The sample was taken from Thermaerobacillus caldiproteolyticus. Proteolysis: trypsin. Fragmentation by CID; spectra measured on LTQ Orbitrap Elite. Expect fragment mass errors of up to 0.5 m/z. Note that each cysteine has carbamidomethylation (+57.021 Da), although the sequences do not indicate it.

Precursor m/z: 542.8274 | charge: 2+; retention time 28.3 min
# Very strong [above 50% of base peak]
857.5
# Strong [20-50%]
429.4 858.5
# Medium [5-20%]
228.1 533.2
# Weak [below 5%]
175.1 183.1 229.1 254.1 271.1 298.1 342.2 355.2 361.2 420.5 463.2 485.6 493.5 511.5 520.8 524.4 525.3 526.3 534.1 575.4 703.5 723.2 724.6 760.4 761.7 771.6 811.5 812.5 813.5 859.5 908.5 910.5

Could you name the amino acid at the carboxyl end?
It is arginine (R).

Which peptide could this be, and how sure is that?
VKPGQTISVR, 99%

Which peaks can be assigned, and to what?
175.1 y1; 228.1 b2; 361.2 y3; 429.4 y8++; 493.5 y9++; 760.4 y7; 811.5 b8; 857.5 y8; 858.5 y8 isotope; 910.5 b9